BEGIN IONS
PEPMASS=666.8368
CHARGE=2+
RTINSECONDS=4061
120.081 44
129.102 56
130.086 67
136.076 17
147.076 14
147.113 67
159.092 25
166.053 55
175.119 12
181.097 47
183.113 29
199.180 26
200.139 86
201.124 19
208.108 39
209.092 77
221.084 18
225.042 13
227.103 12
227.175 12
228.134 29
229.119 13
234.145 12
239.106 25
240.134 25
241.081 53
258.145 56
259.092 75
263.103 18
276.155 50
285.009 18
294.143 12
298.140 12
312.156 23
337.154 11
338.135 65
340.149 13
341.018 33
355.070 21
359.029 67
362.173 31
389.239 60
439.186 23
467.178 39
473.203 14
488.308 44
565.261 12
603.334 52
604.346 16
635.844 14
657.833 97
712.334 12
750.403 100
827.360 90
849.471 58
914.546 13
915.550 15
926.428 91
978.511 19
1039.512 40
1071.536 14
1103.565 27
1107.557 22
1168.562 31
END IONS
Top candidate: QPEEVFDVLEK (almost certain, 99%)
Modified residues: none
Calculated mass: 1331.6609 Da
Precursor mass error: -1.4 ppm
Cleavages seen: 9 of 10
Assigned peaks: 120.081 = Imm-F, 129.102 = y1-H2O+, 130.086 = y1-NH3+, 147.113 = y1+, 201.124 = EV-CO internal, 208.108 = b2-H2O+, 209.092 = b2-NH3+, 227.103 = PE internal, 229.119 = EV internal, 241.081 = EE-H2O internal, 258.145 = y2-H2O+, 259.092 = EE internal, 263.103 = FD internal, 276.155 = y2+, 337.154 = b3-H2O+, 338.135 = b3-NH3+, 362.173 = VFD internal, 389.239 = y3+, 467.178 = b4-NH3+, 488.308 = y4+, 565.261 = b5-H2O+, 603.334 = y5+, 657.833 = prec-H2O++, 712.334 = b6-H2O+, 750.403 = y6+, 827.360 = b7-H2O+, 849.471 = y7+, 926.428 = b8-H2O+, 978.511 = y8+, 1039.512 = b9-H2O+, 1107.557 = y9+, 1168.562 = b10-H2O+

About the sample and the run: The sample material stems from Homo sapiens. Sample conditions: strain: SMS-CTR; material: rhabdomyosarcoma cell line; genotype: HRAS Q61K mutant; extract: multiplexed kinase inhibitor bead enrichment. Peptides were generated by digestion with trypsin. Acquired on Q Exactive HF with HCD.